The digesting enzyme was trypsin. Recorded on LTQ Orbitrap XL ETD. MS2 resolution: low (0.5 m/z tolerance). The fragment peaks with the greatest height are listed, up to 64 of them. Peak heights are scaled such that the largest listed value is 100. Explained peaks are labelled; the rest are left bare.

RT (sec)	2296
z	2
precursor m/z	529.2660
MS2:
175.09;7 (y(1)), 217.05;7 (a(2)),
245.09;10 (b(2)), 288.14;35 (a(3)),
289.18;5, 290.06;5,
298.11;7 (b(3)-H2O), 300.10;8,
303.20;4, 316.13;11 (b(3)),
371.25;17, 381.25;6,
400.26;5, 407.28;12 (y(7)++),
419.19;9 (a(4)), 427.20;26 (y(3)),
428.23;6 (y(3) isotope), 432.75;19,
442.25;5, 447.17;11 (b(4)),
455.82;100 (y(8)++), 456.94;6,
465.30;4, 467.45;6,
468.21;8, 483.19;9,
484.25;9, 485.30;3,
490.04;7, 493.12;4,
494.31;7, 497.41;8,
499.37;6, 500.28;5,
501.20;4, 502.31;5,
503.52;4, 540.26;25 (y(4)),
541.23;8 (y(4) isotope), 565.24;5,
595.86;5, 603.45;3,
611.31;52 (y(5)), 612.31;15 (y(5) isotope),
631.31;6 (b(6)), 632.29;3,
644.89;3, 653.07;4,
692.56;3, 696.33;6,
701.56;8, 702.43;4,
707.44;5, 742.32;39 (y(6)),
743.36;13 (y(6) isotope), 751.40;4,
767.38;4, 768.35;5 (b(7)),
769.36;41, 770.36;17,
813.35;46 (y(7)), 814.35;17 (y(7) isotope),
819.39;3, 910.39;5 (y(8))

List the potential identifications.
FPAMAIHS(fo)R (confidence 90%)

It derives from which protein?
RNA helicase (TCDM_04204, V5B1V6), residues 308 to 316.

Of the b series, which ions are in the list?
b2, b3, b4, b6 and b7.

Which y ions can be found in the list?
y1, y3, y4, y5, y6, y7 and y8.

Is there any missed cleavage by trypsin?
There are none.